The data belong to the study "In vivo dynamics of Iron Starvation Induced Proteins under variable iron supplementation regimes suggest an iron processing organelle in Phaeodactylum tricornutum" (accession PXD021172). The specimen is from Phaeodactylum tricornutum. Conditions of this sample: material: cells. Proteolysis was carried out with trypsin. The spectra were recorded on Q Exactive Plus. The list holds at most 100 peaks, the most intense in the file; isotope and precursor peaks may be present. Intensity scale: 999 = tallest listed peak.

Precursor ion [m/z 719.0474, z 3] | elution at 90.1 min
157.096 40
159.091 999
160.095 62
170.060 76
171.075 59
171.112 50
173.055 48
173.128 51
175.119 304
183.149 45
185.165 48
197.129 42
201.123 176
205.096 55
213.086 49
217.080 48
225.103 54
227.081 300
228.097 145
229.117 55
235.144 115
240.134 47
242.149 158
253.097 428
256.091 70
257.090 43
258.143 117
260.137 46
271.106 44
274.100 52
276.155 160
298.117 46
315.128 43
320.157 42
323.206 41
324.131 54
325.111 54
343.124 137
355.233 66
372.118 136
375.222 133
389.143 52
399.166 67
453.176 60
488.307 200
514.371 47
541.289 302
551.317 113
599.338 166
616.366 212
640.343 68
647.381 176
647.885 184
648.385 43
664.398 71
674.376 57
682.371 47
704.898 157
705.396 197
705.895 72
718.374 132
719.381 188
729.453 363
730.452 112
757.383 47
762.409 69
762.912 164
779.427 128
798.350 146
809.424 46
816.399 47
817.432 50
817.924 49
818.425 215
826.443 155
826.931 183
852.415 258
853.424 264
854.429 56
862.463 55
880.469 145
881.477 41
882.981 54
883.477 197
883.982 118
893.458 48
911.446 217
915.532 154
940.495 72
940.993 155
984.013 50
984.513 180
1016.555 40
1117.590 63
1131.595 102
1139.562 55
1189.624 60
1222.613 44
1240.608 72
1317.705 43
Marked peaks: Imm-W = 159.091 | Imm-W isotope = 160.095 | b2+ = 173.055 | b3-H2O+ = 256.091 | y2-H2O+ = 258.143 | b3+ = 274.100 | y2+ = 276.155 | internal PPK = 323.206 | b4-H2O+ = 343.124 | internal LQL = 355.233 | y3+ = 375.222 | y4+ = 488.307 | internal PPKDL = 551.317 | y5-NH3+ = 599.338 | y5+ = 616.366 | internal PPKDLI = 664.398 | y6+ = 729.453 | y6+ isotope = 730.452 | b8+ = 798.350 | b9+ = 911.446 | y7+ = 915.532 | b17++ = 940.495 | b17++ isotope = 940.993 | y9+ = 1131.595 | b11+ = 1139.562 | b12-H2O+ = 1222.613 | b12+ = 1240.608
Candidate: DGTSPPKDLIDTWLQLVEK
ID confidence: 99%
Mods: none
Calculated monoisotopic mass: 2154.1208 Da
Error: -0.2 ppm
Explained intensity: 35%
Backbone bonds with an ion: 12 of 18
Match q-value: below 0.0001
Observed mass: 2154.120 Da